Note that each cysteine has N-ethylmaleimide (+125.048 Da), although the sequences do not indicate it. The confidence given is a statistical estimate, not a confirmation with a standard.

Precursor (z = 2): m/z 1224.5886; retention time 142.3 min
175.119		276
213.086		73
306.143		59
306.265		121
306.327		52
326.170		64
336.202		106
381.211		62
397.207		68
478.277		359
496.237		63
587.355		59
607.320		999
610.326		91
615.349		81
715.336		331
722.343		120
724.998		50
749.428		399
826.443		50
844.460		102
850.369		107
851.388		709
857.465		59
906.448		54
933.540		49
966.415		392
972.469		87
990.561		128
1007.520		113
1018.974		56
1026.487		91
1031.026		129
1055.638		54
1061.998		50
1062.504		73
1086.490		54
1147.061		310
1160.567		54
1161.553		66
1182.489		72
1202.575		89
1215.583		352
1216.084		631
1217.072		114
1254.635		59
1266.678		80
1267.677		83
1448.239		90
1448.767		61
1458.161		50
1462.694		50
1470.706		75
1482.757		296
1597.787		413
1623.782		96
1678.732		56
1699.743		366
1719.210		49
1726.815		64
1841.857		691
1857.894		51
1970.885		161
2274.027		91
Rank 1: (+26)-EGLAPVRPPPPETDDEDEGVFR [80%]
Fragment ions:
- y1, 175.119
- y4, 478.277
- y5, 607.320
- y6, 722.343
- y7, 851.388
- y8, 966.415
- y10, 1182.489
- y15, 1699.743
- y15(2+), 850.369
- y18(2+), 1026.487
- y19(2+), 1061.998
- y21(2+), 1147.061
- b2, 213.086
- b3, 326.170
- b4, 397.207
- b7, 749.428
- b12, 1266.678
- b14, 1482.757
- b15, 1597.787
- b16, 1726.815
- b17, 1841.857
- b18, 1970.885
- b21, 2274.027
- prec-H2O(2+), 1215.583
- prec-NH3(2+), 1216.084
- y19(2+) iso1, 1062.504
- b12 iso1, 1267.677

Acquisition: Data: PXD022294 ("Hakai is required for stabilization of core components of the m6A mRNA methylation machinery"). The specimen is from Drosophila melanogaster. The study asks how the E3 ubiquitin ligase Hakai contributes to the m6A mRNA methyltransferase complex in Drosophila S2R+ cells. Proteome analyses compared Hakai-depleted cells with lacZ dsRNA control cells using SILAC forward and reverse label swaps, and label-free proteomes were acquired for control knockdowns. The sample: strain: S2R+; material: cells; genotype: control knockdown (lacZ dsRNA). Protein digestion was performed with trypsin. Acquisition: HCD on Q Exactive Plus.